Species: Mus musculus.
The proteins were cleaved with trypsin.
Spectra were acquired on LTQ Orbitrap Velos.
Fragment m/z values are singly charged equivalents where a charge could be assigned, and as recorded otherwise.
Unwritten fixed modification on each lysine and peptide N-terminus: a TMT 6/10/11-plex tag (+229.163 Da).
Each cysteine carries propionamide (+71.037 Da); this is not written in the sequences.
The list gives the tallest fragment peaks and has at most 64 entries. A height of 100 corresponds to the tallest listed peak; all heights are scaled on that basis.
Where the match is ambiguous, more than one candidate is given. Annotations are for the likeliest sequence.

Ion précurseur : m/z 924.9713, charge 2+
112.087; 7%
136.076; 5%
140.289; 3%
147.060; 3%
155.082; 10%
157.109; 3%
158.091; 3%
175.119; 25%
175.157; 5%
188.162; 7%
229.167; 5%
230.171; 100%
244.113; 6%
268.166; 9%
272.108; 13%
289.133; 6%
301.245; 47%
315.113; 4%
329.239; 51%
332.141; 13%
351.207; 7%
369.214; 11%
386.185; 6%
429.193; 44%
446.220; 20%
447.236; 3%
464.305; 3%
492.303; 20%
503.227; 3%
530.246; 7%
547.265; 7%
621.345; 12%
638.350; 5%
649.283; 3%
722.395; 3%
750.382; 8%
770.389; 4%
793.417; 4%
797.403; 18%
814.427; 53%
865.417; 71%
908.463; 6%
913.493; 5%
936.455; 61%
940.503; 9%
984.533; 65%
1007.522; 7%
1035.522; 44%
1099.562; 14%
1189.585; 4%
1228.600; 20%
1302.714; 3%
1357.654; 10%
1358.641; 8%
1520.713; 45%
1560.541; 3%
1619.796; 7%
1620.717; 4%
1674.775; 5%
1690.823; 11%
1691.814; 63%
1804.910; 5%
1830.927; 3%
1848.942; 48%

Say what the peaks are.
y1 +R (175.119) | y3 +PC (446.220) | y4 +T (547.265) | y7 +PGL (814.427) | y8 +V (913.493) | y9 +A (984.533) | y10 +D (1099.562) | y11 +E (1228.600) | y12 +E (1357.654) | y13 +Y (1520.713) | b1 +V (329.239) | b2 +Y (492.303) | b3 +E (621.345) | b4 +E (750.382) | b5 +D (865.417) | b6 +A (936.455) | b7 +V (1035.522) | y1-H2O (157.109) | y1-NH3 (158.091) | y2-NH3 (332.141) | y3-NH3 (429.193) | y7-NH3 (797.403) | a1 (301.245) | a2 (464.305) | a4 (722.395) | a6 (908.463) | a7 (1007.522) | precursor (1848.942) | internal PG (155.082) | internal PC-CO (244.113) | internal AVP (268.166) | internal PC (272.108) | internal PGLT (369.214) | imm. R-NH3 (112.087) | imm. Y (136.076) | intact tag (230.171)

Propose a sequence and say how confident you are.
* VYEEDAVPGLTPCR (99%)

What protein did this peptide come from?
Cytochrome b-c1 complex subunit 1, mitochondrial (Uqcrc1, Q9CZ13), residues 256 to 269.